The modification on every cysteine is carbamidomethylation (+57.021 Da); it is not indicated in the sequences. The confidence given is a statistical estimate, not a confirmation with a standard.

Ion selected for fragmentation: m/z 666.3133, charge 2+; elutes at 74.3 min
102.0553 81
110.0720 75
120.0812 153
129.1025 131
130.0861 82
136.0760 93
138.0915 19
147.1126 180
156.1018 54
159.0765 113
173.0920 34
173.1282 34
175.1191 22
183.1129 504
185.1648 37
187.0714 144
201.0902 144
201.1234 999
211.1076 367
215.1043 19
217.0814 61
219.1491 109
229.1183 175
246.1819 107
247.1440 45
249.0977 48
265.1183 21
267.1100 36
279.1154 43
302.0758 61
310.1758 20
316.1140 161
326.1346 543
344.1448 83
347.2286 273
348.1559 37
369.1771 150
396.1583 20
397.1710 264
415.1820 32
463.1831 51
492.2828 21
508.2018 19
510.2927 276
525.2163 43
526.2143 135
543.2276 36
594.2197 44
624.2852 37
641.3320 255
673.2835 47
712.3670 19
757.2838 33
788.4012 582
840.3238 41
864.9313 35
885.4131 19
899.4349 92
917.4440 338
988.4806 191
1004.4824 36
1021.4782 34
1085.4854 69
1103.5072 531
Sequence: EVDAEFMYTVK
ID confidence: 99%
Close rivals: nothing close
Monoisotopic mass: 1330.6115 Da
Intensity explained: 78%
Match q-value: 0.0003
Order not shown by the fragments: E1-V2
Ions assigned:
102.0553 81 a1
110.0720 75 ?
120.0812 153 Imm-F
129.1025 131 y1-H2O
130.0861 82 y1-NH3
136.0760 93 Imm-Y
138.0915 19 ?
147.1126 180 y1
156.1018 54 ?
159.0765 113 int DA-CO
173.0920 34 ?
173.1282 34 ?
175.1191 22 ?
183.1129 504 ?
185.1648 37 ?
187.0714 144 int DA
201.0902 144 ?
201.1234 999 a2
211.1076 367 b2-H2O
215.1043 19 int VD
217.0814 61 ?
219.1491 109 ?
229.1183 175 b2
246.1819 107 y2
247.1440 45 ?
249.0977 48 ?
265.1183 21 int YT
267.1100 36 ?
279.1154 43 int FM
302.0758 61 ?
310.1758 20 ?
316.1140 161 int DAE
326.1346 543 b3-H2O
344.1448 83 b3
347.2286 273 y3
348.1559 37 int AEF
369.1771 150 ?
396.1583 20 int MYT
397.1710 264 b4-H2O
415.1820 32 b4
463.1831 51 int DAEF
492.2828 21 y4-H2O
508.2018 19 ?
510.2927 276 y4
525.2163 43 ?
526.2143 135 b5-H2O
543.2276 36 int FMYT
594.2197 44 ?
624.2852 37 ?
641.3320 255 y5
673.2835 47 b6-H2O
712.3670 19 ?
757.2838 33 ?
788.4012 582 y6
840.3238 41 ?
864.9313 35 ?
885.4131 19 ?
899.4349 92 y7-H2O
917.4440 338 y7
988.4806 191 y8
1004.4824 36 ?
1021.4782 34 ?
1085.4854 69 ?
1103.5072 531 y9

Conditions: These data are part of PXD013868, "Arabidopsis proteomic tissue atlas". Taxon: Arabidopsis thaliana. Experimental condition: strain: Columbia-0; genotype: wild type. Cleaved with trypsin. The instrument was Q Exactive HF, and the fragmentation method was HCD.